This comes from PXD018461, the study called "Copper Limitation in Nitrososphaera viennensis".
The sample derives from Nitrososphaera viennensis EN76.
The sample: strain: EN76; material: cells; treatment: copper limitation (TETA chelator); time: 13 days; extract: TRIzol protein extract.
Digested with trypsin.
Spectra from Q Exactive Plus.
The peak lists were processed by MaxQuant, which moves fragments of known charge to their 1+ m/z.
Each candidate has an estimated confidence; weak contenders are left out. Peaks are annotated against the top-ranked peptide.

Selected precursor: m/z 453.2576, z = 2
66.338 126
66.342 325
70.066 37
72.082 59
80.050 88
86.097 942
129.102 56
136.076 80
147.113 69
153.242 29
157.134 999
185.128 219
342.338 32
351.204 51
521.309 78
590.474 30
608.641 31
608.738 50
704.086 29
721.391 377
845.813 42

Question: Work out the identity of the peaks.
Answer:
a2 157.134
imm(L/I) 86.097
y7 721.391
b2 185.128
y5 521.309
y1 147.113
y1-H2O 129.102
y3 351.204

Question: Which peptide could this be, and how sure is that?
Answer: AIAEGLGFK
Chance of being right: 99%

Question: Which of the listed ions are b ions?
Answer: b2.